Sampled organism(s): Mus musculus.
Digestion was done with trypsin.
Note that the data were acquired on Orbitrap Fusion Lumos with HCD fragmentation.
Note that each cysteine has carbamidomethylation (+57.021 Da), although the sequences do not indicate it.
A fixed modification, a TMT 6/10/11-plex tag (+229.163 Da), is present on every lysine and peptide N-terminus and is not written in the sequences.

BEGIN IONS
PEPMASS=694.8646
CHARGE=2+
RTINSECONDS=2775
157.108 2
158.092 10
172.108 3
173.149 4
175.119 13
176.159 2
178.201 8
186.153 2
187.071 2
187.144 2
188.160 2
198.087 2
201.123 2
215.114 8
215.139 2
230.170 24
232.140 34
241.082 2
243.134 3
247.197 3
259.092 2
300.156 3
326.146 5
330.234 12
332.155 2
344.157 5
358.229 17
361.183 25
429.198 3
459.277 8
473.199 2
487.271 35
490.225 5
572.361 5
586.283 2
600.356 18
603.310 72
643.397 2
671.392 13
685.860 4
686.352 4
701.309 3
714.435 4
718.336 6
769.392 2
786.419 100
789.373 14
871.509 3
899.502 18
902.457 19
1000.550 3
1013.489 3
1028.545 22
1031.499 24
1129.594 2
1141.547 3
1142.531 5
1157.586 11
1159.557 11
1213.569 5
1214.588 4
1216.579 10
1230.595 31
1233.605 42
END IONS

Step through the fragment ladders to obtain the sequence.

Charge 2+ and m/z 694.8646 put the neutral mass of the precursor at 1387.715 Da.

y ladder as read from the C-terminus, with water plus a proton (19.018) as the base:
y1 175.119: +156.101 = R
y2 232.140: +57.021 = G
y3 361.183: +129.043 = E
y4 490.225: +129.042 = E
y5 603.310: +113.085 = L/I
y6 718.336: +115.026 = D
y7 789.373: +71.037 = A
y8 902.457: +113.084 = L/I
y9 1031.499: +129.042 = E
MH+ exceeds the last y ion by 357.22, corresponding to Q with the terminal +229.16

Series: b; read from: N-terminus; start: a proton (1.007):
b1 358.229: +357.222 = Q with the terminal +229.16
b2 487.271: +129.042 = E
b3 600.356: +113.085 = L/I
b4 671.392: +71.036 = A
b5 786.419: +115.027 = D
b6 899.502: +113.083 = L/I
b7 1028.545: +129.043 = E
b8 1157.586: +129.041 = E
Subtract the last b ion from the whole peptide (MH+, less water): 213.13 = a gap, perhaps G + R, or N + V

The matched peptide reads QEIADIEEGR and has a calculated mass of 1387.715 Da. Caveat: nothing in these steps tells L from I.

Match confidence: very high
Interpreted peaks: 157.108 [y1-H2O]; 158.092 [y1-NH3]; 175.119 [y1]; 187.071 [int. AD]; 215.114 [y2-NH3]; 215.139 [int. EI-CO]; 230.170 [intact tag]; 232.140 [y2]; 241.082 [int. EE-H2O]; 243.134 [int. EI]; 259.092 [int. EE]; 300.156 [int. IAD]; 330.234 [a1]; 344.157 [y3-NH3]; 358.229 [b1]; 361.183 [y3]; 429.198 [int. EIAD]; 459.277 [a2]; 473.199 [y4-NH3]; 487.271 [b2]; 490.225 [y4]; 572.361 [a3]; 586.283 [y5-NH3]; 600.356 [b3]; 603.310 [y5]; 643.397 [a4]; 671.392 [b4]; 685.860 [p-H2O++]; 686.352 [p-NH3++]; 701.309 [y6-NH3]; 718.336 [y6]; 769.392 [b5-NH3]; 786.419 [b5]; 789.373 [y7]; 871.509 [a6]; 899.502 [b6]; 902.457 [y8]; 1000.550 [a7]; 1013.489 [y9-H2O]; 1028.545 [b7]; 1031.499 [y9]; 1129.594 [a8]; 1157.586 [b8]